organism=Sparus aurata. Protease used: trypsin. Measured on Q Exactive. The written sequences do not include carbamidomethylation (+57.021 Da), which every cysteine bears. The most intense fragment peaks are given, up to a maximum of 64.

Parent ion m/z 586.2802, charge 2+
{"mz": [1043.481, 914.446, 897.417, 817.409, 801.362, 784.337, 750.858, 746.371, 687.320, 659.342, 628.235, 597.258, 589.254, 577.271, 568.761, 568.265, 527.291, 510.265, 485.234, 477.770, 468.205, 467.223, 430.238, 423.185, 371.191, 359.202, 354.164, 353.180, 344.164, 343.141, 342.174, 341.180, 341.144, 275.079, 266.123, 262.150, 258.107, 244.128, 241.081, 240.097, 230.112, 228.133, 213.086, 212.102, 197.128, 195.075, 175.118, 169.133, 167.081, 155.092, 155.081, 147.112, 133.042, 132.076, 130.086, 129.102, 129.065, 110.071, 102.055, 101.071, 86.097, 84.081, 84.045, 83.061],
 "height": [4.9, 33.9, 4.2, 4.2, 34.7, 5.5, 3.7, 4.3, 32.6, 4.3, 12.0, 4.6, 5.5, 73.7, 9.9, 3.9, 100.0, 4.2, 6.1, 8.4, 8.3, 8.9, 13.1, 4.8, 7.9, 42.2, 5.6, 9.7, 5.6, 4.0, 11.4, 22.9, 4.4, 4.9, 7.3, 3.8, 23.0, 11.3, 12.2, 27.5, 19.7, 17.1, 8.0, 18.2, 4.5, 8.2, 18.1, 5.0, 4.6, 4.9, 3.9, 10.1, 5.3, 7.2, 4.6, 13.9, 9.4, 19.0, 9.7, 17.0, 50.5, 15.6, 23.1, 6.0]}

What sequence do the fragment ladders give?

The precursor has m/z 586.2802 and charge 2+, which gives a neutral mass of 1170.546 Da.

y ladder from the C-terminus, baseline water + proton = 19.018:
y1 175.118: +156.100 = R
y2 262.150: +87.032 = S
y3 359.202: +97.052 = P
y4 430.238: +71.036 = A
y5 527.291: +97.053 = P
y6 687.320: +160.029 = C(+57.02)
y7 801.362: +114.042 = N
y8 914.446: +113.084 = L/I
y9 1043.481: +129.035 = E
The gap from the last y ion to the whole peptide (MH+) is 128.07, which corresponds to Q

b series, read from the N-terminus, beginning at a proton (1.007):
b2 258.107: +257.100 = a mass that would fit A + W, or C(+57.02) + P, or E + Q
b3 371.191: +113.084 = L/I
b4 485.234: +114.043 = N

The spectrum matches QELNCPAPSR, whose calculated mass is 1170.545 Da. Telling L from I takes more than these masses.

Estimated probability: 0.99
What each peak is: immonium E-H2O 84.045, immonium L/I 86.097, a1+ 101.071, immonium E 102.055, immonium C(cam) 133.042, y1+ 175.118, int. LN 228.133, a2+ 230.112, b2-H2O+ 240.097, b2-NH3+ 241.081, b2+ 258.107, y2+ 262.150, int. NC 275.079, y3-NH3+ 342.174, y6++ 344.164, b3-H2O+ 353.180, b3-NH3+ 354.164, y3+ 359.202, b3+ 371.191, y4+ 430.238, b4-H2O+ 467.223, b4-NH3+ 468.205, b4+ 485.234, y5-NH3+ 510.265, y5+ 527.291, p-H2O++ 577.271, b5-NH3+ 628.235, y6+ 687.320, y7-NH3+ 784.337, y7+ 801.362, y8-NH3+ 897.417, y8+ 914.446, y9+ 1043.481